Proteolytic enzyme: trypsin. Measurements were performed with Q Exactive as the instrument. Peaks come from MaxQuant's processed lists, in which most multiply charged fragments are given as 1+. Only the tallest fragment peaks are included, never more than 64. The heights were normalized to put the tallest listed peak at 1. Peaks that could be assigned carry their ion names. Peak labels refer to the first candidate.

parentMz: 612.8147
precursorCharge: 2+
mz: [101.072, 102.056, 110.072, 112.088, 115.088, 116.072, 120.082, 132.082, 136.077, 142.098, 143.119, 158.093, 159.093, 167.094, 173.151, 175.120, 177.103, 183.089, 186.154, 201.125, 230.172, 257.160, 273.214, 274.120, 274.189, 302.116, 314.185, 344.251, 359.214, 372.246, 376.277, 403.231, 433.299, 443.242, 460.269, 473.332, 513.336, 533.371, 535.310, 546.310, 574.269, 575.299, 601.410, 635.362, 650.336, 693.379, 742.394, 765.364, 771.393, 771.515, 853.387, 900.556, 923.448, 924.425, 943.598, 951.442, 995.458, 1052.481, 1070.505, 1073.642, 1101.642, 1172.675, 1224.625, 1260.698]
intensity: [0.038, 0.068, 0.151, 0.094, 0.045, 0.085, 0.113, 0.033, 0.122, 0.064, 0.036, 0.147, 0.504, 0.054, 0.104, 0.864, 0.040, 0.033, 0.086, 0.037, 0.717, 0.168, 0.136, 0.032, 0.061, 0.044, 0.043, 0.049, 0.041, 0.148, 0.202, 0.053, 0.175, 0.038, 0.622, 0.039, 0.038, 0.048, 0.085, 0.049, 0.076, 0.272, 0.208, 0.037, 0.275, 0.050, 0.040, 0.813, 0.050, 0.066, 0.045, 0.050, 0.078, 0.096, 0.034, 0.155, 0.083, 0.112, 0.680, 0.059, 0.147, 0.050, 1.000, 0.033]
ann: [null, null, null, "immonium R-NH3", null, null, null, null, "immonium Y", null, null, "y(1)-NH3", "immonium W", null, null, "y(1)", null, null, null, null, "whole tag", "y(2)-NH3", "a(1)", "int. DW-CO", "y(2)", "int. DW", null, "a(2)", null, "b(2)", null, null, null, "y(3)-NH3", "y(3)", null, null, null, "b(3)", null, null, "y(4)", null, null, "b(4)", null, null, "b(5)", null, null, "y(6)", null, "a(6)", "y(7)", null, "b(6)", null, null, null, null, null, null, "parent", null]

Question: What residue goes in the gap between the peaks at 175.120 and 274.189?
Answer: The match is valine (V): gap 99.069, residue mass 99.068.

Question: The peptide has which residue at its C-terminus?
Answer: R, that is, arginine.

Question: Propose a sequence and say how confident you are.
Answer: [TMT6plex]-AAYDDWVR (confidence 0.99)

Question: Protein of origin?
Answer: Chaperone SurA (surA, Q0KEA9), residues 468 to 475.